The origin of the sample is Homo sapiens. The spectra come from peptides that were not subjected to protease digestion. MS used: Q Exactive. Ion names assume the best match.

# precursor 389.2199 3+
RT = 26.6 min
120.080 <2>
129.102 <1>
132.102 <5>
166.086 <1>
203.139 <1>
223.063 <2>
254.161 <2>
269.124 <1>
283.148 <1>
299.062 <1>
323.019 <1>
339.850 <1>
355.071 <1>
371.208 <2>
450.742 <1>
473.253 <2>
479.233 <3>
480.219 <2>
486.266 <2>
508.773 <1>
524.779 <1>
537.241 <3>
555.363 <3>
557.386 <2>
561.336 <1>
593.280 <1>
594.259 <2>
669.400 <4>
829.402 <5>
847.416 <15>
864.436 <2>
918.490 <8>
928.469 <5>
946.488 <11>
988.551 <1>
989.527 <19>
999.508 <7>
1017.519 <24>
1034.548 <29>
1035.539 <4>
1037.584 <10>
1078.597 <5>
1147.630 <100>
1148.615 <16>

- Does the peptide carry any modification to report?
  No modifications to list.

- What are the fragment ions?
  132.102 [y1], 203.139 [y2], 555.363 [y5], 669.400 [y7], 1037.584 [y10], 864.436 [b8], 1034.548 [b10], 479.233 [b4-H2O], 480.219 [b4-NH3], 537.241 [b5-NH3], 269.124 [b5-NH3(2+)], 593.280 [b6-H2O], 594.259 [b6-NH3], 847.416 [b8-NH3], 946.488 [b9-NH3], 473.253 [b9-H2O(2+)], 1017.519 [b10-NH3], 508.773 [b10-H2O(2+)]

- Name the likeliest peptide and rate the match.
  #1 QPRDGGPRVAL [secure]

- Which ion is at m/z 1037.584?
  You are looking at y10 at m/z 1037.584, which corresponds to the last 10 residues (PRDGGPRVAL), charge 1+.